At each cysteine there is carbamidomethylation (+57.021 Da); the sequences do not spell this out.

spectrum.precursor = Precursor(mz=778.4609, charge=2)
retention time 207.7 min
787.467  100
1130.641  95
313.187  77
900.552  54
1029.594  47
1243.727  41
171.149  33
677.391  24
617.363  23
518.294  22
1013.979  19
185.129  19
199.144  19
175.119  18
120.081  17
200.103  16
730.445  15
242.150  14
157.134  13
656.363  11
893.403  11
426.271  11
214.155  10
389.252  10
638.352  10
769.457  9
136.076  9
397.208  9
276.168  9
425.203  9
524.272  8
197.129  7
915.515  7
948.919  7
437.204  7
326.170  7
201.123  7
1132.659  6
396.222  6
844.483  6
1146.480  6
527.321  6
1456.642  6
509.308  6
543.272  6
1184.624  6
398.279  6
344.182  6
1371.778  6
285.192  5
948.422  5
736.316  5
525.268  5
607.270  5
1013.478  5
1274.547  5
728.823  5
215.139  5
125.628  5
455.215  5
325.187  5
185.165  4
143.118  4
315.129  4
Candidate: IAQLTELGLVELTR
Confidence: 0.99
Precursor mass error: +5.9 ppm; Explained intensity: 72%; Backbone bonds with an ion: 12 of 13; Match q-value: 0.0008; Precursor neutral mass: 1554.907 Da; Cleavage: one end was not made by the enzyme
Fragment assignments:
787.467  100 = y7
1130.641  95 = y10
313.187  77 = b3
900.552  54 = y8
1029.594  47 = y9
1243.727  41 = y11
171.149  33 = unknown
677.391  24 = y12-H2O²⁺
617.363  23 = y5
518.294  22 = y4
1013.979  19 = unknown
185.129  19 = b2
199.144  19 = unknown
175.119  18 = y1
120.081  17 = unknown
200.103  16 = int AQ
730.445  15 = y6
242.150  14 = int QL
157.134  13 = a2
656.363  11 = b6
893.403  11 = unknown
426.271  11 = b4
214.155  10 = int QL-CO
389.252  10 = y3
638.352  10 = b6-H2O
769.457  9 = unknown
136.076  9 = unknown
397.208  9 = unknown
276.168  9 = y2
425.203  9 = unknown
524.272  8 = unknown
197.129  7 = int LT-H2O
915.515  7 = unknown
948.919  7 = unknown
437.204  7 = unknown
326.170  7 = int LTE-H2O
201.123  7 = unknown
1132.659  6 = unknown
396.222  6 = unknown
844.483  6 = unknown
1146.480  6 = unknown
527.321  6 = b5
1456.642  6 = unknown
509.308  6 = b5-H2O
543.272  6 = unknown
1184.624  6 = unknown
398.279  6 = a4
344.182  6 = int LTE
1371.778  6 = y12
285.192  5 = a3
948.422  5 = unknown
736.316  5 = unknown
525.268  5 = unknown
607.270  5 = unknown
1013.478  5 = unknown
1274.547  5 = unknown
728.823  5 = unknown
215.139  5 = int LT
125.628  5 = unknown
455.215  5 = unknown
325.187  5 = unknown
185.165  4 = unknown
143.118  4 = unknown
315.129  4 = unknown

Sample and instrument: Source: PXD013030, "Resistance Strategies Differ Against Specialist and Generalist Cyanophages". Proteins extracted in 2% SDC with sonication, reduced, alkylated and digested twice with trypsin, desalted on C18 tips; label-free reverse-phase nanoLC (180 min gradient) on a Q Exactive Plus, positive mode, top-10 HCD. Recorded for this sample: organism: Synechococcus; treatment: cyanophage infection. The protease here was trypsin. The peptide ions were fragmented by HCD.